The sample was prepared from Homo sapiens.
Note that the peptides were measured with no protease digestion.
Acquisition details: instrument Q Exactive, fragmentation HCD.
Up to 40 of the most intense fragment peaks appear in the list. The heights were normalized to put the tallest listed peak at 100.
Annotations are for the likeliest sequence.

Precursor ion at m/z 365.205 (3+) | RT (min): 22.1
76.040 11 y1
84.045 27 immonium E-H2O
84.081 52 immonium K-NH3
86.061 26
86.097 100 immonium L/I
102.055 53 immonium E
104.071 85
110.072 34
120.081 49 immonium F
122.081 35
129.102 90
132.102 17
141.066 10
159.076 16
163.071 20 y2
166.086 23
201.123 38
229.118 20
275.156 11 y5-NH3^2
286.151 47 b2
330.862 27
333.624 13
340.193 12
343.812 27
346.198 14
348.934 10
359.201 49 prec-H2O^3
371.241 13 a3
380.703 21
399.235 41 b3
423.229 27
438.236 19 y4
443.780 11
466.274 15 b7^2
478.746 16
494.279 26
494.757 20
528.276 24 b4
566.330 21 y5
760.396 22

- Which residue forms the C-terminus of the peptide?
  The residue is glycine (G).

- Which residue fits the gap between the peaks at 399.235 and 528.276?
  The interval measures 129.041 and matches glutamate (E), residue mass 129.043.

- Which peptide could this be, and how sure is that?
  RELEKKFSG [very high, 99%]

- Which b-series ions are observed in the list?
  b2, b3, b4 and b7.

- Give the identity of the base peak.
  At m/z 86.097 the ion is immonium L/I, which denotes the immonium ion of leucine or isoleucine.